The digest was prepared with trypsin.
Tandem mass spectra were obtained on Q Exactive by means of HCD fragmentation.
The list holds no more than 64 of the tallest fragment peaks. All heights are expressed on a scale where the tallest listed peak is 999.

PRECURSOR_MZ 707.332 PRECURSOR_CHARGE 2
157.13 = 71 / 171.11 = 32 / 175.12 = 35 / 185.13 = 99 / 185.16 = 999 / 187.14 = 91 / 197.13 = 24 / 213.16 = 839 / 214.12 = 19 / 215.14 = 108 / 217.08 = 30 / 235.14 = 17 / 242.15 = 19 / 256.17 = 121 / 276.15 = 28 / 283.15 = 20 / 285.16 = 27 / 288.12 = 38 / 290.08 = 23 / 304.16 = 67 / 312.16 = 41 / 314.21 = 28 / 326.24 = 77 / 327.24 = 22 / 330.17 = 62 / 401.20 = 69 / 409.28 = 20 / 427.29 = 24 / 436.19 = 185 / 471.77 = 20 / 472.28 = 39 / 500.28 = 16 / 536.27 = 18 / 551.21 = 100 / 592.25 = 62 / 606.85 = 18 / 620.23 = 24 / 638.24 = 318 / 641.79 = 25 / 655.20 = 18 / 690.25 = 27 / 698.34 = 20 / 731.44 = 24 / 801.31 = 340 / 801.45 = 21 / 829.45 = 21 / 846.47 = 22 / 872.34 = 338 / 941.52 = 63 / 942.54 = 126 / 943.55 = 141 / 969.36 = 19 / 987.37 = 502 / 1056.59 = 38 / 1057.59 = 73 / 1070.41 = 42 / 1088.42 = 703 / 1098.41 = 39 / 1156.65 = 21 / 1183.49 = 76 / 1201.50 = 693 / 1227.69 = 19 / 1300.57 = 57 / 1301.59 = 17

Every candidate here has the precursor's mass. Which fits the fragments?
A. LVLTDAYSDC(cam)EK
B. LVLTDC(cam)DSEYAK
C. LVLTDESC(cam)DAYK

Option A. The counts of b and y ions that match are 13 for A, 8 for B and 8 for C.

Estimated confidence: 0.99
Assignments:
185.16 → a2
187.14 → int(LT-CO)
197.13 → int(LT-H2O)
213.16 → b2
215.14 → int(LT)
217.08 → int(TD)
276.15 → y2
288.12 → int(TDA)
290.08 → int(C(cam)E)
312.16 → int(LTD-H2O)
314.21 → int(VLT)
326.24 → b3
330.17 → int(LTD)
401.20 → int(LTDA)
409.28 → b4-H2O
427.29 → b4
436.19 → y3
551.21 → y4
592.25 → y10-H2O++
620.23 → y5-H2O
638.24 → y5
801.31 → y6
872.34 → y7
969.36 → y8-H2O
987.37 → y8
1070.41 → y9-H2O
1088.42 → y9
1183.49 → y10-H2O
1201.50 → y10
1300.57 → y11